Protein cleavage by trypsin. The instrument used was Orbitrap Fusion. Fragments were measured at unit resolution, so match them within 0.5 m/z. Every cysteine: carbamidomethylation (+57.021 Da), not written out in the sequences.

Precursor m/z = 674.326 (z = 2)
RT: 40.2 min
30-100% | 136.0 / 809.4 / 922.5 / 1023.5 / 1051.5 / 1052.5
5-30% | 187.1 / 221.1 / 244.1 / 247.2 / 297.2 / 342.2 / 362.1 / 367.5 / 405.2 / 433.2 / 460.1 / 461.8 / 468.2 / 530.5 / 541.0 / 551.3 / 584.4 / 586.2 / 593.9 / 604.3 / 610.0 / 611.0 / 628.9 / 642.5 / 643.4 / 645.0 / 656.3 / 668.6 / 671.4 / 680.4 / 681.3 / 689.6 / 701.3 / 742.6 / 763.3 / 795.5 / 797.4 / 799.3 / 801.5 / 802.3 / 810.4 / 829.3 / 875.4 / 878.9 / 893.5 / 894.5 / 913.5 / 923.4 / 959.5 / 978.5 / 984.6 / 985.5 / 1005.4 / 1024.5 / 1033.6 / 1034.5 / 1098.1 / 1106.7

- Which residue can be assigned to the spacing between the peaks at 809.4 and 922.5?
  Between the peaks lies a gap of 113.1, matching leucine or isoleucine (L/I), for which the residue mass is 113.1.

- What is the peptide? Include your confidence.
  RPITPDELEYD 99%

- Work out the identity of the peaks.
  Imm-Y (136.0), y2 (297.2), b8^2 (461.8), b4 (468.2), b6 (680.4), b6 13C (681.3), b7 (809.4), b7 13C (810.4), b8 (922.5), b8 13C (923.4), a9 (1023.5), b9-H2O (1033.6), b9 (1051.5), b9 13C (1052.5)